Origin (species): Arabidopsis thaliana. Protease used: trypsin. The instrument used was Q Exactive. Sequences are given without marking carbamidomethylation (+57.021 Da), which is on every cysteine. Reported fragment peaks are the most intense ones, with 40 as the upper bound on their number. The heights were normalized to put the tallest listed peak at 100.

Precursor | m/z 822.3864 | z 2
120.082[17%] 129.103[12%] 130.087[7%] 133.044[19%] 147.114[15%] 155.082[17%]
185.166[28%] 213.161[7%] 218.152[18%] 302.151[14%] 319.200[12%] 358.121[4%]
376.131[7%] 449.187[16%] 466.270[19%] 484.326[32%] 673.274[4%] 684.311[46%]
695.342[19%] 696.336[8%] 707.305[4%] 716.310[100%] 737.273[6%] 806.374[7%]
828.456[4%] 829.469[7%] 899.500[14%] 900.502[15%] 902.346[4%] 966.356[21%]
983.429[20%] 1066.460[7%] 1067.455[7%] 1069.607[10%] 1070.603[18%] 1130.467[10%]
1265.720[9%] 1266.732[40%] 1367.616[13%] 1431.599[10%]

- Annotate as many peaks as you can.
  147.114 y1; 218.152 y2; 319.200 y3; 466.270 y4; 695.342 y7; 983.429 y9; 1130.467 y10; 716.310 y13(2+); 213.161 b2; 129.103 y1-18; 130.087 y1-17; 806.374 y8-17; 1367.616 y13-64; 684.311 y13-64(2+); 707.305 y13-18(2+); 185.166 a2; 155.082 internal PG; 302.151 internal PGF; 449.187 internal PGFM[Oxidation]; 120.082 Imm-F; 133.044 Imm-C(cam)

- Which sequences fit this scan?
  1) VIPGFM[Oxidation]CQGGDFTAK - confident